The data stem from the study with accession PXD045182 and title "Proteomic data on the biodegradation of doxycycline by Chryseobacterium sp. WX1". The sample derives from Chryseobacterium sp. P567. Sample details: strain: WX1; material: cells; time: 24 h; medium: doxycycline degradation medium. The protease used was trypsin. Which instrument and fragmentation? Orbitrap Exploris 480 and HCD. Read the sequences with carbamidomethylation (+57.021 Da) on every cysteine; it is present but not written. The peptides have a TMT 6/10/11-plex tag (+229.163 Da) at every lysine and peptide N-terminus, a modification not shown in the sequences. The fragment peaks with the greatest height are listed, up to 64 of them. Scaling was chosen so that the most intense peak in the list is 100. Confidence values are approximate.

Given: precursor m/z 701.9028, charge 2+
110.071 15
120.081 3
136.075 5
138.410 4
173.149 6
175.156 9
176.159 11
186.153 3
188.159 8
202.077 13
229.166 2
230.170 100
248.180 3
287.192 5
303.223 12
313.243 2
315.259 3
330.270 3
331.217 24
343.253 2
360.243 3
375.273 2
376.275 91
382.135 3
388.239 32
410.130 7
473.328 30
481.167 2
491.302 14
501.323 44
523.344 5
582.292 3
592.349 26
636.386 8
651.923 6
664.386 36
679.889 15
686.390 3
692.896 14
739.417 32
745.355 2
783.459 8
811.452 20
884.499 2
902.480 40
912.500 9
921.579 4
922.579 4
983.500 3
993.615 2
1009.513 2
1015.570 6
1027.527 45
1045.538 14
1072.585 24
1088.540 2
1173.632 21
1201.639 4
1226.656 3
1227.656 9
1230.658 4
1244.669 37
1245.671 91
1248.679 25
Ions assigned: 376.275 [y1], 491.302 [y2], 592.349 [y3], 739.417 [y4], 902.480 [y5], 1015.570 [y6], 1072.585 [y7], 331.217 [b1], 388.239 [b2], 501.323 [b3], 664.386 [b4], 811.452 [b5], 912.500 [b6], 1027.527 [b7], 1009.513 [b7-H2O], 303.223 [a1], 360.243 [a2], 473.328 [a3], 783.459 [a5], 692.896 [precursor-H2O^2], 120.081 [Imm-F], 136.075 [Imm-Y], 230.170 [cleaved tag]
Shortlist: {"TGIYFTDK": 0.99}
Mass error: +0.1 ppm
Intensity explained: 63%
Cleavages seen: 7 of 7
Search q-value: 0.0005
Protein match: Multifunctional fusion protein (msrB, A0A0N1KU59)
Position in protein: 147-154
Measured neutral mass: 1401.791 Da